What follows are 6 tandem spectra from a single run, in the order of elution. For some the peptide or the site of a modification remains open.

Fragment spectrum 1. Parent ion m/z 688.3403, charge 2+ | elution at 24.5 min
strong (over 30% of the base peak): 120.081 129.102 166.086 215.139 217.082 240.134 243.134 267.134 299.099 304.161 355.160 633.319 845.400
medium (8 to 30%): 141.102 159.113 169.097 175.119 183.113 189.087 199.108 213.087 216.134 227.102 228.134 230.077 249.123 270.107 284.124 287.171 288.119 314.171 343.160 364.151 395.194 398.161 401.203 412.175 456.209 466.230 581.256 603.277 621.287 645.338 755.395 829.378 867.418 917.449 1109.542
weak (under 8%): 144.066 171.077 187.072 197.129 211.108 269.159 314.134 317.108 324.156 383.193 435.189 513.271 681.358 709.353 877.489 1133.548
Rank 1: LEASKPEPAADTF (0.99)
Elemental formula: C61H94N14O22
Precursor mass error: -0.5 ppm
Explained intensity: 47%
Backbone bonds with an ion: 6 of 12
Ions assigned: y1+ at 166.086, y2+ at 267.134, y6+ at 621.287, y11+ at 1133.548, b2+ at 243.134, b3+ at 314.171, b4+ at 401.203, b7+ at 755.395, b11+ at 1109.542, y2-H2O+ at 249.123, y3-H2O+ at 364.151, y4-H2O+ at 435.189, y6-H2O+ at 603.277, y8-H2O+ at 829.378, b4-H2O+ at 383.193, a2+ at 215.139, internal-PAA at 240.134, internal-ASK-H2O at 269.159, internal-EAS-H2O at 270.107, internal-ASK at 287.171, internal-EAS at 288.119, internal-PEP at 324.156, internal-PAAD at 355.160, internal-PEPA at 395.194, internal-PAADT at 456.209, internal-PEPAA at 466.230, internal-PEPAAD at 581.256, F immonium at 120.081

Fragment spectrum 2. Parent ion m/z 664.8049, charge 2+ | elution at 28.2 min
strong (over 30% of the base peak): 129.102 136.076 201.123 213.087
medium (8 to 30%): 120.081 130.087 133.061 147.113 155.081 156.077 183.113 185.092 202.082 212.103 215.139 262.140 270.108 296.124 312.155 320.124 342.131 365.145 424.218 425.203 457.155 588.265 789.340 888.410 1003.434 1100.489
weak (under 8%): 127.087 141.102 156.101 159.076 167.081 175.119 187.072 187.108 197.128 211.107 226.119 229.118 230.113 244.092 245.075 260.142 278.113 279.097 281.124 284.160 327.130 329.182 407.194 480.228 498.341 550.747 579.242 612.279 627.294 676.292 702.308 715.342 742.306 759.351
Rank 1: EVPDVSNYYDK (0.99)
Elemental formula: C59H85N13O22
Precursor mass error: +1.5 ppm
Explained intensity: 47%
Backbone bonds with an ion: 9 of 10
Ions assigned: y1+ at 147.113, y2+ at 262.140, y3+ at 425.203, y4+ at 588.265, y5+ at 702.308, y6+ at 789.340, y7+ at 888.410, y8+ at 1003.434, y9+ at 1100.489, y9++ at 550.747, b2+ at 229.118, b6+ at 627.294, y1-H2O+ at 129.102, y1-NH3+ at 130.087, y3-H2O+ at 407.194, b2-H2O+ at 211.107, a2+ at 201.123, internal-VPD at 312.155, internal-SNY at 365.145, internal-PDVSNY at 676.292, Y immonium at 136.076

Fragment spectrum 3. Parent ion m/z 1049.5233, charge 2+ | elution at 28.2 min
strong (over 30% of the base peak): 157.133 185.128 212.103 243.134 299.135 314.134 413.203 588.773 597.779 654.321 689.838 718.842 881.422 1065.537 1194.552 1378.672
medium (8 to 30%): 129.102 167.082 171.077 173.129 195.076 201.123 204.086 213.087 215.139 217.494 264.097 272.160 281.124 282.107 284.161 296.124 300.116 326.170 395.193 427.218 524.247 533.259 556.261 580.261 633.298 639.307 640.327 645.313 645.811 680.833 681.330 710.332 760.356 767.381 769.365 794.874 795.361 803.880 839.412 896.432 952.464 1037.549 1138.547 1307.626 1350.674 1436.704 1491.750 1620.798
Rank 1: IAPNSPSRQNPSEIETSIAS (0.60); or another sequence or form (0.40)
Ions assigned: b2+ at 185.128, b10+ at 1065.537, b13+ at 1378.672, b13++ at 689.838, b14+ at 1491.750, b15+ at 1620.798, y3-H2O+ at 272.160, b13-H2O++ at 680.833, b13-NH3++ at 681.330, b17-NH3++ at 896.432, a2+ at 157.133, a10+ at 1037.549, a13+ at 1350.674, internal-PNS-H2O at 281.124, internal-PSE-H2O at 296.124, internal-PNS at 299.135, internal-PSE at 314.134, internal-PSEI at 427.218, internal-PSEIE at 556.261

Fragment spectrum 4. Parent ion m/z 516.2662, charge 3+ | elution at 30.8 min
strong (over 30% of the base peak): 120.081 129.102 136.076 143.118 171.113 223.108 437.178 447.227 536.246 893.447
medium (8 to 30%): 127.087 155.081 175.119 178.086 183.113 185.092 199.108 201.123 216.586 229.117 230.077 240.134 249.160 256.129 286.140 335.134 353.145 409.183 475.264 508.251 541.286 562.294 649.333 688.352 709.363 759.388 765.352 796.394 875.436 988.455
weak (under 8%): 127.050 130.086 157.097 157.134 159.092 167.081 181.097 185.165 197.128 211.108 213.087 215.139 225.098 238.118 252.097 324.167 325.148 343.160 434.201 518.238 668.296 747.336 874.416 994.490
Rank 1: GLLDGPTPSFSGDRK (0.99)
Elemental formula: C67H107N19O23
Precursor mass error: -1.3 ppm
Explained intensity: 41%
Backbone bonds with an ion: 7 of 14
Ions assigned: y4+ at 475.264, y5+ at 562.294, y6+ at 709.363, y7+ at 796.394, y8+ at 893.447, y8++ at 447.227, y9+ at 994.490, b2+ at 171.113, y1-H2O+ at 129.102, y1-NH3+ at 130.086, y8-H2O+ at 875.436, a2+ at 143.118, internal-GPT-H2O at 238.118, internal-GPT at 256.129, internal-LDG at 286.140, F immonium at 120.081

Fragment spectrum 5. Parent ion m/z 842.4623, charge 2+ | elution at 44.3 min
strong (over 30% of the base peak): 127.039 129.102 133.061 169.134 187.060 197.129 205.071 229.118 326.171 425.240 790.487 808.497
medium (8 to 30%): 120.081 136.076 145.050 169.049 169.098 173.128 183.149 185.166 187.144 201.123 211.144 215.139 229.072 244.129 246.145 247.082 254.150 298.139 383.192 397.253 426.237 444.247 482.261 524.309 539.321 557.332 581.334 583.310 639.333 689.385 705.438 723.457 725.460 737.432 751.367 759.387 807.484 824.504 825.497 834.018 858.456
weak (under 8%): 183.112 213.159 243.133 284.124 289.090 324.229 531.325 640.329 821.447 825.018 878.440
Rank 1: GVPVEVVDSIKDTVIN (0.65); or another sequence or form (0.35)
Ions assigned: y1+ at 133.061, y2+ at 246.145, y6+ at 689.385, b3+ at 254.150, b5+ at 482.261, b6+ at 581.334, y2-NH3+ at 229.118, a2+ at 129.102

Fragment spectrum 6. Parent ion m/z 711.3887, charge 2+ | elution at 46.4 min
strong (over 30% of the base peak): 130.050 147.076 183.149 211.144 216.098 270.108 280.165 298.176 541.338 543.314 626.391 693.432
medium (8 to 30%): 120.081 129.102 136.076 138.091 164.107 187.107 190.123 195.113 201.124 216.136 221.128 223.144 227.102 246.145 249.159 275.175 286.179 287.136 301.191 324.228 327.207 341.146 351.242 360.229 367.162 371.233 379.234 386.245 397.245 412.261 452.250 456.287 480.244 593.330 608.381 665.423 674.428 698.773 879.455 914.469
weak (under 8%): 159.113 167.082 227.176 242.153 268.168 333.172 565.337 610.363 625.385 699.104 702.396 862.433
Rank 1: TNAPGDPIIPISVQ (0.75); or another sequence or form (0.25)
Ions assigned: y1+ at 147.076, y2+ at 246.145, y5+ at 543.314, b2+ at 216.098, b3+ at 287.136, b9+ at 879.455, y1-NH3+ at 130.050, b3-NH3+ at 270.108, b4-NH3+ at 367.162, b9-NH3+ at 862.433, internal-PIS-H2O at 280.165, internal-PIS at 298.176, internal-PII at 324.228, internal-APGD at 341.146, internal-PISV at 397.245, internal-PGDPI at 480.244, internal-PGDPII at 593.330

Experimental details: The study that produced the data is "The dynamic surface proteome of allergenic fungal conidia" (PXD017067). Sample details: organism: Alternaria alternata; material: resting conidia. Proteins were cut into peptides with trypsin. Note that the instrument was Q Exactive.